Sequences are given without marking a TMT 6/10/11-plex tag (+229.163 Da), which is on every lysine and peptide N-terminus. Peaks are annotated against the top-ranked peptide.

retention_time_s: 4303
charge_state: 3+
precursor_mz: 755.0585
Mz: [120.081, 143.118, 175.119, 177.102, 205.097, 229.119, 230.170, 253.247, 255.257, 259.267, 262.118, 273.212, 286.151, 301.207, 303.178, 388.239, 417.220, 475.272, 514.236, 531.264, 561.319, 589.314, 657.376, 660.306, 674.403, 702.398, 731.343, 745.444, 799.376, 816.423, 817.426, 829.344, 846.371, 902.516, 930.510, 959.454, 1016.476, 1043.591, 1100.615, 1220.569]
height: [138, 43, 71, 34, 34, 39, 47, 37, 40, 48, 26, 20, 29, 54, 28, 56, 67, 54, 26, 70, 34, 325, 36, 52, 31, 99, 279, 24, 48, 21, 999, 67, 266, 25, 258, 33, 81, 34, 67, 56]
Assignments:
| m/z | ion |
|---|---|
| 817.426 | b6 |
| 589.314 | b4 |
| 731.343 | y6 |
| 846.371 | y7 |
| 930.510 | b7 |
| 120.081 | imm(F) |
| 702.398 | b5 |
| 1016.476 | y9 |
| 175.119 | y1 |
| 531.264 | y4 |
| 829.344 | y7-NH3 |
| 417.220 | y3 |
| 1100.615 | b9 |
| 1220.569 | y11 |
| 388.239 | b2 |
| 301.207 | b1 |
| 475.272 | b3 |
| 660.306 | y5 |
| 230.170 | cleaved tag |
| 229.119 | LD internal |
| 1043.591 | b8 |
| 177.102 | GF-CO internal |
| 205.097 | GF internal |
| 561.319 | a4 |
| 959.454 | y8 |
| 674.403 | a5 |
| 286.151 | y2-NH3 |
| 303.178 | y2 |
| 514.236 | y4-NH3 |
| 262.118 | GFG internal |
| 902.516 | a7 |
| 273.212 | a1 |
Rank 1: ASSNLDLLGFGIN(deam)AENNQR 99%
Calculated monoisotopic mass: 2262.1443 Da
Bonds covered: 18 of 18
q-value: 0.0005
Stretches of unproven order: none

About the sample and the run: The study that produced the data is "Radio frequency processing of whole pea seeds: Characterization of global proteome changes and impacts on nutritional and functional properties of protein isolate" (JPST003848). In terms of species, the sample is from Lathyrus oleraceus subsp. oleraceus. The sample: material: seed protein isolate. Protease: trypsin. MS used: Q Exactive.